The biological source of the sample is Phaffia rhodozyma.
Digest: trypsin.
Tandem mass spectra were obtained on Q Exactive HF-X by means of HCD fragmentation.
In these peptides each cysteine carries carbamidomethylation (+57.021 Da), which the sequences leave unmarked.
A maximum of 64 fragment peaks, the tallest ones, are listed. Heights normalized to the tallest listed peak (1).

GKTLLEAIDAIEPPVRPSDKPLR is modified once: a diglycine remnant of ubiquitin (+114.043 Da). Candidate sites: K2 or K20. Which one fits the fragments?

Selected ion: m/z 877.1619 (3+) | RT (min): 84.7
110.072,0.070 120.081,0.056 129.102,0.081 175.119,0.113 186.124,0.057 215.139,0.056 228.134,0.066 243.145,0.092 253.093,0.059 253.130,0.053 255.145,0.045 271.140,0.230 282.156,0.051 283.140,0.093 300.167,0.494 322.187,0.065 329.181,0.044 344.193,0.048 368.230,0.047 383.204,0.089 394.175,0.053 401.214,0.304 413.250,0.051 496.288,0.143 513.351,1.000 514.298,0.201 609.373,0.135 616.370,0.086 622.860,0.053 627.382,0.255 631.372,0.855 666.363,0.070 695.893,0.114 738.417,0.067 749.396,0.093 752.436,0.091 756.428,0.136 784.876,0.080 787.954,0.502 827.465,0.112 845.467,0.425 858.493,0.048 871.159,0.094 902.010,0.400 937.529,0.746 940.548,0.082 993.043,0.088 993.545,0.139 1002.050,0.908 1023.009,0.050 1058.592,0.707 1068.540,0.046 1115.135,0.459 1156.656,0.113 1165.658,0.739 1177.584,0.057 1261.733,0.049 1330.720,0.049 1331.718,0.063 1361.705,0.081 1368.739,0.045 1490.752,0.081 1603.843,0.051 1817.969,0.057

The modification is located at K2, i.e. GK[GG]TLLEAIDAIEPPVRPSDKPLR. Judged by y(4) at 513.351, y(11)^2 at 631.372 and y(17)^2 at 937.529, the fit is to K2 and not to K20.

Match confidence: 0.99
Fragment assignments: y(4) 513.351 | y(18)^2 1002.050 | y(11)^2 631.372 | y(17)^2 937.529 | y(21)^2 1165.658 | y(19)^2 1058.592 | y(14)^2 787.954 | b(2) 300.167 | y(20)^2 1115.135 | y(15)^2 845.467 | y(16)^2 902.010 | b(3) 401.214 | b(5) 627.382 | b(4) 514.298 | b(4)-H2O 496.288 | y(18)-NH3^2 993.545 | b(6) 756.428 | b(5)-H2O 609.373 | y(12)^2 695.893 | y(21)-H2O^2 1156.656 | y(1) 175.119 | b(7) 827.465 | p-H2O^3 871.159 | b(2)-NH3 283.140 | y(13)^2 752.436 | b(3)-H2O 383.204 | b(18)-NH3^2 993.043 | b(8) 940.548 | b(6)-H2O 738.417 | TL internal 215.139 | y(11)-NH3^2 622.860 | b(2)-H2O 282.156 | y(11) 1261.733 | K[GG]T internal 344.193 | y(3)-NH3 368.230 | b(12) 1368.739